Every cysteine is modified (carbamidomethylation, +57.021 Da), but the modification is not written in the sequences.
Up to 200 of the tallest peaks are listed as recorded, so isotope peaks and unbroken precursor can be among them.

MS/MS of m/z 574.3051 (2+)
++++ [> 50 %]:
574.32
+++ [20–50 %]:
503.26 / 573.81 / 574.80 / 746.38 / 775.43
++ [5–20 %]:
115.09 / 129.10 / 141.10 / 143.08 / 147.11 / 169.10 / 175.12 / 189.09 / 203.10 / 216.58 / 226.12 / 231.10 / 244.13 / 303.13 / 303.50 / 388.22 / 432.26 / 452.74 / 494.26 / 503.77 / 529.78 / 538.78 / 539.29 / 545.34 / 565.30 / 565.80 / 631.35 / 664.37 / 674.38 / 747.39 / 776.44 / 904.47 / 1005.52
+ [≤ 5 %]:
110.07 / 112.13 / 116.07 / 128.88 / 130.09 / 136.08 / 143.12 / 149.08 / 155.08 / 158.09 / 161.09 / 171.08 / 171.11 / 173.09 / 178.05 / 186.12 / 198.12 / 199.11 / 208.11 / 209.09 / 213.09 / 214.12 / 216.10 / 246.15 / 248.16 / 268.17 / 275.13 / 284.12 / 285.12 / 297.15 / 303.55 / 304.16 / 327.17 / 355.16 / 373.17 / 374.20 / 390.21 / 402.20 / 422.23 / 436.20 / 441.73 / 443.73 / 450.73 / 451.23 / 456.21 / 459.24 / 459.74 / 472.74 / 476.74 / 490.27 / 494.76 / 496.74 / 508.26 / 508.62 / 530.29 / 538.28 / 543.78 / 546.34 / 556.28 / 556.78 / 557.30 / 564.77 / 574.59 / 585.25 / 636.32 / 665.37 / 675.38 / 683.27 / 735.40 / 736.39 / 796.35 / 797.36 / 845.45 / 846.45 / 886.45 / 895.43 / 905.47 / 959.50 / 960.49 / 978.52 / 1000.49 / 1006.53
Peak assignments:
* 175.12 = y1
* 304.16 = y2
* 432.26 = y3
* 545.34 = y4
* 674.38 = y5
* 775.43 = y6
* 388.22 = y6(2+)
* 904.47 = y7
* 452.74 = y7(2+)
* 1005.52 = y8
* 503.26 = y8(2+)
* 538.78 = y9(2+)
* 143.08 = b2
* 244.13 = b3
* 373.17 = b4
* 158.09 = y1-NH3
* 443.73 = y7-H2O(2+)
* 494.26 = y8-H2O(2+)
* 529.78 = y9-H2O(2+)
* 226.12 = b3-H2O
* 355.16 = b4-H2O
* 456.21 = b5-H2O
* 585.25 = b6-H2O
* 115.09 = a2
* 565.30 = parent-H2O(2+)
* 155.08 = AT-H2O internal
* 173.09 = AT internal
* 203.10 = TE-CO internal
* 213.09 = TE-H2O internal
* 231.10 = TE internal
* 494.76 = y8-H2O(2+)+i
* 503.77 = y8(2+)+i
* 539.29 = y9(2+)+i
* 546.34 = y4+i
* 565.80 = parent-H2O(2+)+i
* 675.38 = y5+i
* 776.44 = y6+i
* 905.47 = y7+i
* 1006.53 = y8+i
Sequences that fit: {"AATETELKER": "99%"}
Mods: none
Molecular formula: C47H82N14O19
Calculated mass: 1146.5881 Da
Precursor error: +6.6 ppm
Matched intensity: 45%
Bonds covered: 9 of 9
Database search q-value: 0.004
Specificity: one end was not made by the enzyme

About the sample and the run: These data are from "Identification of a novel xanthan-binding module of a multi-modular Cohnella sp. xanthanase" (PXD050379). Species of origin: Cohnella sp. The sample: strain: 56 VKM B-36720; genome: JAZDQE000000000; material: culture supernatant (secretome); extract: in-gel tryptic digest. Proteins were cut into peptides with trypsin. The fragmentation method was HCD, and the measurements were made on Q Exactive HF.